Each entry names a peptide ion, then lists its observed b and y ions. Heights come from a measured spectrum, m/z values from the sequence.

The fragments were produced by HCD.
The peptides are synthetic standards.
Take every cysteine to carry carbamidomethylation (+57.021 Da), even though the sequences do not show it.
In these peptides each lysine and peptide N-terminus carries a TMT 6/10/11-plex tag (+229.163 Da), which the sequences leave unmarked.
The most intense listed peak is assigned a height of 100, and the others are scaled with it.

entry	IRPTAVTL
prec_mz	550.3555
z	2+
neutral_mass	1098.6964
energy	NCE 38
m/z	intensity	label
132.102	19.0	y1
233.150	82.0	y2
332.218	5.0	y3
349.232	24.0	b4(2+)
384.750	100.0	b5(2+)
434.284	90.0	b6(2+)
484.808	56.0	b7(2+)
499.355	7.0	b2
601.356	3.0	y6
697.456	6.0	b4
768.493	35.0	b5
867.561	22.0	b6
968.609	3.0	b7

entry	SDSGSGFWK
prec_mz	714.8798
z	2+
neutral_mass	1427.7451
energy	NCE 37
m/z	intensity	label
317.202	26.0	b1
376.276	94.0	y1
432.229	100.0	b2
519.261	30.0	b3
562.355	56.0	y2
576.283	19.0	b4
663.315	19.0	b5
709.423	15.0	y3
720.336	39.0	b6
766.445	22.0	y4
853.477	13.0	y5
867.405	57.0	b7
910.498	19.0	y6
997.530	44.0	y7
1053.484	19.0	b8
1112.557	14.0	y8

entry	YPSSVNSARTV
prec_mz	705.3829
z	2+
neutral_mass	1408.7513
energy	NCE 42
m/z	intensity	label
118.086	2.0	y1
219.134	13.0	y2
375.235	7.0	y3
393.234	100.0	b1
446.272	9.0	y4
490.286	3.0	b2
533.304	8.0	y5
577.318	8.0	b3
596.320	8.0	b9(2+)
646.843	3.0	b10(2+)
647.347	12.0	y6
664.350	28.0	b4
746.416	6.0	y7
763.419	17.0	b5
833.448	7.0	y8
877.462	10.0	b6
920.480	10.0	y9
964.494	6.0	b7
1017.532	66.0	y10
1035.531	3.0	b8

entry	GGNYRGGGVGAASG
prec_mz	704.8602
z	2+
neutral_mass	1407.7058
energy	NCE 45
m/z	intensity	label
163.071	100.0	y2
234.108	12.1	y3
287.192	21.2	b1
344.213	18.2	b2
362.167	4.5	y5
446.235	3.0	b7(2+)
458.256	95.5	b3
474.746	15.1	b8(2+)
524.280	12.1	b9(2+)
552.791	47.0	b10(2+)
575.278	6.1	y8
588.310	22.7	b11(2+)
621.319	63.6	b4
623.828	6.1	b12(2+)
632.300	6.1	y9
777.421	6.1	b5
788.401	7.6	y10
948.485	7.6	b8
951.464	10.6	y11
1065.507	4.5	y12
1104.575	9.1	b10
1122.529	7.6	y13
1175.612	4.5	b11